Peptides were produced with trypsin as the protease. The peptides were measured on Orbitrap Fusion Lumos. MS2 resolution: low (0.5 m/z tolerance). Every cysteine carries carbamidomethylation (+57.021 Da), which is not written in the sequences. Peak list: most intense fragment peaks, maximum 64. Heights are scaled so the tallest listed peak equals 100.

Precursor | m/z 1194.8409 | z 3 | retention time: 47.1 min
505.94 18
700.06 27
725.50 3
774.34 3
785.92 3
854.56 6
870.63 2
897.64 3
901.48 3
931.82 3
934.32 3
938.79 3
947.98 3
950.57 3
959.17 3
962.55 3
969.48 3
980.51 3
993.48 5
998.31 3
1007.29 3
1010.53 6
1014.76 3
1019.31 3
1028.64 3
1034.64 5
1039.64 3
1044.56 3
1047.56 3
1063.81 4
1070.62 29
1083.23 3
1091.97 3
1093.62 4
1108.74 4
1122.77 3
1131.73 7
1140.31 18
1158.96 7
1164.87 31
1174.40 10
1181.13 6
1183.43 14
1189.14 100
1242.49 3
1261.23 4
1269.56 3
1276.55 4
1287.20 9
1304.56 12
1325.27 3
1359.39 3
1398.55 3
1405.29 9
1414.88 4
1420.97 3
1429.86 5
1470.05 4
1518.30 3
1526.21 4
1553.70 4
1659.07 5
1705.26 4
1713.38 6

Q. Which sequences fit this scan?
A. {"CVDRNECQEIPNICSHGDCIDREGGYICR": "99%"}

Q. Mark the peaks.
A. prec-H2O³⁺ (1189.14), b19-NH3²⁺ (1164.87), y26³⁺ (1070.62), y11²⁺ (700.06), y19²⁺ (1140.31), y8²⁺ (505.94), b10 (1304.56), b9-NH3 (1174.40), b21²⁺ (1287.20), y23²⁺ (1405.29), y8 (1010.53), b23²⁺ (1429.86), y8-NH3 (993.48), y13-NH3 (1553.70), y21²⁺ (1261.23), y13²⁺ (785.92), b6 (774.34), y11 (1398.55), y6 (725.50), y22²⁺ (1325.27), b7 (934.32)

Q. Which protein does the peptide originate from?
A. Fibrillin-1 isoform X1 (FBN1, A0ABM5EYF8), residues 1896 to 1924.

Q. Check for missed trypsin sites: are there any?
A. The enzyme failed to cut after R4 and R22, giving a count of 2.

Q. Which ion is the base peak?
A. m/z 1189.14 is labelled prec-H2O³⁺, which refers to the whole peptide after loss of water.

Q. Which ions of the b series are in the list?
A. b6, b7, b10, b21 and b23.